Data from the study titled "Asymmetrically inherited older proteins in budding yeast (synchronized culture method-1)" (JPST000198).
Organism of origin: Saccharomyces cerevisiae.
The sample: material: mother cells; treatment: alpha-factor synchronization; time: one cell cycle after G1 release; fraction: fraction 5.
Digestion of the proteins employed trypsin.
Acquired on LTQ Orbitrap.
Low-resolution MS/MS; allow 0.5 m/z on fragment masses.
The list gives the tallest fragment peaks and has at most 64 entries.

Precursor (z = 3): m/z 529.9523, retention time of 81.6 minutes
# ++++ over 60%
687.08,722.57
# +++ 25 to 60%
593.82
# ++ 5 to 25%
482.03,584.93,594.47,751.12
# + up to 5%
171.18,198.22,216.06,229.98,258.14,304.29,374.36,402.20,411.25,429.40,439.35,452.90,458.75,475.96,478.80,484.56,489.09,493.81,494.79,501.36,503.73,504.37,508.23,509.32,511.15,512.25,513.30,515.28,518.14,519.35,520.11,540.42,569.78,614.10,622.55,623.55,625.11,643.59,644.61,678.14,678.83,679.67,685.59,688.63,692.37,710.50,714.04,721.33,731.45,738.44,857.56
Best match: SGAWETVLDLDNK[Label:13C(6)]K[Label:13C(6)], very likely, 90%
Chemical formula: C57[13C]12H110N18O24
Theoretical neutral mass: 1586.8343 Da
Matched intensity: 73%
Backbone bonds with an ion: 5 of 13
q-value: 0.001
Protein match: tRNA (guanosine(18)-2'-O)-methyltransferase (TRM3, Q07527)
Location: 1263-1276
Organism: Saccharomyces cerevisiae
Observed mass: 1586.835 Da
Order not fixed by the main ion series: E5-V7, L8-K14
Labelled peaks:
mz,ion
216.06,b3
402.20,b4
429.40,y7++
482.03,y12+++
584.93,y10-H2O++
593.82,y10++
687.08,y11++
722.57,y12++
751.12,y13++
857.56,y7